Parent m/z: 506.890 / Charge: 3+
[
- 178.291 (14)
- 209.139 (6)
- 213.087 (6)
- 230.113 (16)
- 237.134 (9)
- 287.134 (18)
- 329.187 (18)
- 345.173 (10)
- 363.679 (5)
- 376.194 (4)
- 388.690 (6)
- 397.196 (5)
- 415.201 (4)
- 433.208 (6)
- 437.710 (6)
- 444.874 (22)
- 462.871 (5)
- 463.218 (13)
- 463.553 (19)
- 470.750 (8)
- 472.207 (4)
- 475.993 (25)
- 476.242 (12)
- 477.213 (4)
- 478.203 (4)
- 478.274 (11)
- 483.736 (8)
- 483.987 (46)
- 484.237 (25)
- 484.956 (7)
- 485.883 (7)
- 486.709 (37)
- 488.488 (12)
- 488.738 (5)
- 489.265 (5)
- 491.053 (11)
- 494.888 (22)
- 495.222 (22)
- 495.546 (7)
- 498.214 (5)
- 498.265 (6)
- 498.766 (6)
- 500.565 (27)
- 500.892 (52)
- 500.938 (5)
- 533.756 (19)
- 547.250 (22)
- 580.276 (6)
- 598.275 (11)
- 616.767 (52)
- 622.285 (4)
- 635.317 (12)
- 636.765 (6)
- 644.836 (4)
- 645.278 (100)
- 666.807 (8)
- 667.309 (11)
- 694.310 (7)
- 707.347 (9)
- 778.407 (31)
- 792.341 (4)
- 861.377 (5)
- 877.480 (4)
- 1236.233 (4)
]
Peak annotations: y2 at 230.113, y3 at 287.134, y5 at 547.250, y8++ at 437.710, y13++ at 694.310, b5 at 498.214, b9++ at 486.709, b11++ at 616.767, b12++ at 645.278, y2-NH3 at 213.087, b12-NH3++ at 636.765
Best match: MAHASM[Oxidation]GNRPYGPN
Estimated probability: 0.80
Precursor neutral mass: 1517.648 Da

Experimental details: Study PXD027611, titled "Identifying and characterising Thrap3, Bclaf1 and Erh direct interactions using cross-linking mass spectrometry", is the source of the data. Material from Mus musculus was analysed. The proteins were cleaved with trypsin. Fragmentation: CID; instrument: Orbitrap Fusion Lumos.